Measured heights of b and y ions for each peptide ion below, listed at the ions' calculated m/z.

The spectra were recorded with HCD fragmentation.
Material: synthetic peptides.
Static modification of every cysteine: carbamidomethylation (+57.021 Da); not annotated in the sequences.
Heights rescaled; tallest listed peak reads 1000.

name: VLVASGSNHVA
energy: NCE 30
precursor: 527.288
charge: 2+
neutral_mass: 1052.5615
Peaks
- 213.16	1000 = b2
- 312.23	280 = b3
- 326.18	40 = y3
- 383.27	50 = b4
- 421.21	70 = y9++
- 433.23	50 = b9++
- 527.32	630 = b6
- 584.28	160 = y6
- 671.31	520 = y7
- 742.35	750 = y8
- 841.42	760 = y9

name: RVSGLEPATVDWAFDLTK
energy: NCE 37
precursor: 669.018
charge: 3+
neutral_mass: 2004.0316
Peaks
- 147.11	80 = y1
- 248.16	130 = y2
- 321.68	10 = b6++
- 361.24	120 = y3
- 370.21	30 = b7++
- 400.23	80 = b4
- 456.25	20 = b9++
- 476.27	110 = y4
- 513.31	230 = b5
- 623.34	160 = y5
- 642.36	1000 = b6
- 694.38	190 = y6
- 810.45	160 = b8
- 880.46	140 = y7
- 911.49	80 = b9
- 995.48	170 = y8
- 1010.56	10 = b10
- 1094.55	40 = y9
- 1125.59	120 = b11
- 1195.60	40 = y10

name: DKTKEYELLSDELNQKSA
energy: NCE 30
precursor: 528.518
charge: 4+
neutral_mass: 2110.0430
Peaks
- 177.09	120 = y2
- 244.13	90 = b2
- 274.15	70 = y5++
- 305.18	290 = y3
- 330.69	90 = y6++
- 345.18	30 = b3
- 383.19	20 = b6++
- 433.24	200 = y4
- 447.71	70 = b7++
- 473.27	30 = b4
- 504.26	330 = b8++
- 547.28	1000 = y5
- 560.80	280 = b9++
- 602.31	50 = b5
- 604.31	130 = b10++
- 660.37	160 = y6
- 661.83	730 = b11++
- 726.35	460 = b12++
- 765.38	60 = b6
- 782.89	30 = b13++
- 894.42	100 = b7
- 904.44	20 = y8
- 1007.50	170 = b8
- 1120.59	120 = b9
- 1207.62	30 = b10
- 1322.65	20 = b11

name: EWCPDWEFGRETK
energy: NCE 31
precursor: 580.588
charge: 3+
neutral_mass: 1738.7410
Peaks
- 147.11	40 = y1
- 248.16	90 = y2
- 316.13	40 = b2
- 369.20	30 = y6++
- 433.72	10 = y7++
- 526.76	160 = y8++
- 584.28	110 = y9++
- 590.33	80 = y5
- 632.80	1000 = y10++
- 688.24	10 = b5
- 712.82	310 = y11++
- 737.39	140 = y6
- 866.44	100 = y7
- 1052.52	100 = y8
- 1167.54	50 = y9

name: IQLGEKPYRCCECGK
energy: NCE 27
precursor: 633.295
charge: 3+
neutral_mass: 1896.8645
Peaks
- 147.11	20 = y1
- 204.13	20 = y2
- 242.15	340 = b2
- 355.23	40 = b3
- 364.16	40 = y3
- 615.25	80 = y9++
- 679.29	80 = y10++
- 743.82	30 = y11++
- 767.86	20 = b12++
- 772.33	410 = y12++
- 828.87	1000 = y13++
- 876.39	30 = b14++
- 892.90	160 = y14++
- 1229.49	40 = y9

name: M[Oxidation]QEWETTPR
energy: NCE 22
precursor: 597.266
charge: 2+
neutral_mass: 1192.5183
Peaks
- 175.12	40 = y1
- 272.17	600 = y2
- 276.10	880 = b2
- 373.22	330 = y3
- 395.20	10 = y6++
- 405.14	680 = b3
- 474.27	480 = y4
- 523.75	30 = y8++
- 591.22	260 = b4
- 603.31	630 = y5
- 720.27	190 = b5
- 789.39	1000 = y6
- 821.31	90 = b6
- 918.43	930 = y7
- 922.36	100 = b7
- 1046.49	80 = y8

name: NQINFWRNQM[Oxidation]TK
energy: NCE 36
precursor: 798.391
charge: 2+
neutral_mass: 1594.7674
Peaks
- 147.11	120 = y1
- 243.11	1000 = b2
- 248.16	110 = y2
- 356.19	210 = b3
- 470.24	30 = b4
- 620.80	40 = y9++
- 741.37	30 = y11++
- 793.40	40 = y6
- 959.48	80 = b7
- 979.48	80 = y7
- 1126.55	90 = y8
- 1240.59	140 = y9
- 1353.67	40 = y10

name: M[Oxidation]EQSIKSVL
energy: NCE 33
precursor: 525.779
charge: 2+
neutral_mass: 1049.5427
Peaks
- 132.10	1000 = y1
- 231.17	250 = y2
- 277.09	740 = b2
- 318.20	100 = y3
- 405.14	740 = b3
- 410.70	350 = b7++
- 446.30	580 = y4
- 492.18	270 = b4
- 559.38	240 = y5
- 605.26	190 = b5
- 646.41	480 = y6
- 733.35	90 = b6
- 774.47	340 = y7
- 820.39	760 = b7
- 903.51	180 = y8
- 919.46	170 = b8